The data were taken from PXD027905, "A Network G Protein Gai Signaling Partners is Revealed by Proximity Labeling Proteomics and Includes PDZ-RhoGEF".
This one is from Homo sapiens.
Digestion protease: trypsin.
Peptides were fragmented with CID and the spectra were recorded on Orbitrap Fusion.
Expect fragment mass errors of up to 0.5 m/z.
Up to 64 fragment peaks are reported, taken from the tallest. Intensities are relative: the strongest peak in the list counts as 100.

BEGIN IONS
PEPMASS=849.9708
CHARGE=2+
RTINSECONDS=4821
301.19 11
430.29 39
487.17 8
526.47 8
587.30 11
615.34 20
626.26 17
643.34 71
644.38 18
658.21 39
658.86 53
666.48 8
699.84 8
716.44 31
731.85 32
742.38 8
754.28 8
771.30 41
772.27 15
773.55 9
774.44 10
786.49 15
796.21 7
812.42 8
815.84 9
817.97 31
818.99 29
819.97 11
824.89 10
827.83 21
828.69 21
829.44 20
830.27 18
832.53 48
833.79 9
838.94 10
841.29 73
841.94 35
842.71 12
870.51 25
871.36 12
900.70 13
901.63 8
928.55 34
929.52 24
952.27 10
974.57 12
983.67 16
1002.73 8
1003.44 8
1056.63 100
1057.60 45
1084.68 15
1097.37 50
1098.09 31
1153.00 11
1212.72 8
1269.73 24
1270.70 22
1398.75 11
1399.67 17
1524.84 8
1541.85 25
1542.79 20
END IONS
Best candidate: [TMT6plex]-AEGQTLVQPSVANR (0.99)
Elemental formula: C69[13C]4H124N21[15N]O24 | Monoisotopic mass: 1697.9263 Da | Error: +0.4 ppm | Organism: Homo sapiens | Measured neutral mass: 1697.927 Da | Residues the ladder does not order: P9-N13
Assigned peaks:
mz,ion
643.34,y6+
771.30,y7+
870.51,y8+
983.67,y9+
1084.68,y10+
1269.73,y12+
1398.75,y13+
699.84,y13++
301.19,b1+
430.29,b2+
487.17,b3+
615.34,b4+
716.44,b5+
829.44,b6+
928.55,b7+
1056.63,b8+
1524.84,b13+
812.42,b6-NH3+
587.30,a4+
626.26,y6-NH3+ or y12-H2O++
841.29,prec-H2O++
841.94,prec-NH3++
644.38,y6+ isotope
772.27,y7+ isotope
871.36,y8+ isotope
929.52,b7+ isotope
1057.60,b8+ isotope
1270.70,y12+ isotope